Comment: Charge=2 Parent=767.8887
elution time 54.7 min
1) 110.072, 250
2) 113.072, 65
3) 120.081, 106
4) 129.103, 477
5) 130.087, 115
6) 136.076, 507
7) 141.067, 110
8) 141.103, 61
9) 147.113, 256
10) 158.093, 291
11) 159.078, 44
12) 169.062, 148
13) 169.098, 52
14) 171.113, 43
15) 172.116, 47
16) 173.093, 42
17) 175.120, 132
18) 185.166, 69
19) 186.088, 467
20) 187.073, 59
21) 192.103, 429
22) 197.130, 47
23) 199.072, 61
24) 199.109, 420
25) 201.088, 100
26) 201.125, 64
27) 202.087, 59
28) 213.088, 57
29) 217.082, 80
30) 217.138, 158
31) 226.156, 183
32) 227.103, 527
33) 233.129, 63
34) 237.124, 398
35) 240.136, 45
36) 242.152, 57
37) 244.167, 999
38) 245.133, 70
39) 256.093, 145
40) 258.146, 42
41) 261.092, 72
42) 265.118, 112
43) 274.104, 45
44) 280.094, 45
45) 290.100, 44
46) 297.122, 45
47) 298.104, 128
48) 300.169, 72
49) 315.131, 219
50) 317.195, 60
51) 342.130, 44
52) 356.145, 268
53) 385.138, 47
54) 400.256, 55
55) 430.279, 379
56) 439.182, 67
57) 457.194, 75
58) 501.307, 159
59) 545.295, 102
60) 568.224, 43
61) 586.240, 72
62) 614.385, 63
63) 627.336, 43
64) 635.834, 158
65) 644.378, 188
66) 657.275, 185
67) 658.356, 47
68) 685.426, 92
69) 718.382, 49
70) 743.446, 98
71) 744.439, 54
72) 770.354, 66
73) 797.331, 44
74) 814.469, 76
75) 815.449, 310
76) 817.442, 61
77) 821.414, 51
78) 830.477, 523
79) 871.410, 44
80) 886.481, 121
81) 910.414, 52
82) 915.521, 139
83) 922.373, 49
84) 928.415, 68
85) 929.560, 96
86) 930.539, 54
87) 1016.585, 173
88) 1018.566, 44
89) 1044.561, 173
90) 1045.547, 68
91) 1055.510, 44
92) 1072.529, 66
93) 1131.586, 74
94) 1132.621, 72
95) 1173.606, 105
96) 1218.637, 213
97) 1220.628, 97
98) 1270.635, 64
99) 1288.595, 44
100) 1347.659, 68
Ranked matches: {"YTPEETEAITGVPK": "high, 99%"}
Elemental formula: C68H107N15O25
Mass error: +4.3 ppm
Explained intensity: 35%
Bond coverage: 11 of 13
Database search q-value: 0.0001
Order not fixed by the main ion series: Y1-T2, G11-V12
Assigned peaks:
  129.103 y(1)-18
  130.087 y(1)-17
  136.076 imm Y
  147.113 y(1)
  226.156 y(2)-18
  237.124 a(2)
  240.136 internal-TGV-18
  244.167 y(2)
  258.146 internal-TGV
  265.118 b(2)
  356.145 internal-PEE
  400.256 y(4)
  457.194 internal-TPEE
  501.307 y(5)
  586.240 internal-PEETE
  614.385 y(6)
  635.834 y(12)(2+)
  657.275 internal-PEETEA
  685.426 y(7)
  814.469 y(8)
  915.521 y(9)
  1044.561 y(10)
  1173.606 y(11)

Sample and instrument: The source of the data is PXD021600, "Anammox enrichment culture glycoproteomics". The study's record names Candidatus Kuenenia stuttgartensis and Candidatus Brocadia sapporoensis. Recorded for this sample: material: enrichment culture biomass. Enzyme: trypsin. Acquired on Q Exactive with HCD.